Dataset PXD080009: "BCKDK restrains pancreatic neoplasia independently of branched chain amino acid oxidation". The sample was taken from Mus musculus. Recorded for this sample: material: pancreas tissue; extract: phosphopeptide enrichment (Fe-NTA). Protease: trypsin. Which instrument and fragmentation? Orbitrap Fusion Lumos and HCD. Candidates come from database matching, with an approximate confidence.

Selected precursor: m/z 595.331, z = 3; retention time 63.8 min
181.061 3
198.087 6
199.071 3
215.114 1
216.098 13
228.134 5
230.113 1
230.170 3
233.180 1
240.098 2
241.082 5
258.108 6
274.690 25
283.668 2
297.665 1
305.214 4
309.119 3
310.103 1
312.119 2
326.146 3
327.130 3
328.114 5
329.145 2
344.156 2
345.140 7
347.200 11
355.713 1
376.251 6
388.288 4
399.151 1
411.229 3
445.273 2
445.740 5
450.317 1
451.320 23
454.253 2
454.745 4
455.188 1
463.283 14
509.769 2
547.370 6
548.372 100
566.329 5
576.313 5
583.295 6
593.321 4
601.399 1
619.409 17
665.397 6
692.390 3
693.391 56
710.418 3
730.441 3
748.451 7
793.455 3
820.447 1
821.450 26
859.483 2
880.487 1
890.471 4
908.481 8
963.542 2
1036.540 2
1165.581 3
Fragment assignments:
* 451.320 = y1 +K[TMTpro]
* 548.372 = y2 +P
* 274.690 = y2++
* 619.409 = y3 +A
* 748.451 = y4 +E
* 963.542 = y6 +SQ
* 376.251 = b1 +[TMTpro]-A
* 463.283 = b2 +S
* 693.391 = b4 +MV
* 821.450 = b5 +Q
* 908.481 = b6 +S
* 1036.540 = b7 +Q
* 1165.581 = b8 +E
* 601.399 = y3-H2O
* 730.441 = y4-H2O
* 859.483 = y5-NH3
* 445.273 = b2-H2O
* 576.313 = b3-H2O
* 890.471 = b6-H2O
* 566.329 = a3
* 665.397 = a4
* 793.455 = a5
* 880.487 = a6
* 198.087 = QS-H2O internal
* 216.098 = QS internal
* 228.134 = VQ internal
* 230.113 = QE-CO internal
* 240.098 = QE-H2O internal
* 258.108 = QE internal
* 326.146 = QSQ-H2O internal
* 327.130 = SQE-H2O internal
* 329.145 = QEA internal
* 344.156 = QSQ internal
* 345.140 = SQE internal
* 305.214 = tag ion
Best hit: [TMTpro]-ASMVQSQEAPK[TMTpro]
Confidence: 0.99
Chemical formula: C64[13C]14H132N16[15N]4O24S; Calculated mass: 1782.9795 Da; Share of listed intensity explained: 81%; Backbone bonds with an ion: 9 of 10; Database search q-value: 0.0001; Source protein: Ribosome-binding protein 1 (Rrbp1, Q99PL5); Protein positions: 813-823; Species: Mus musculus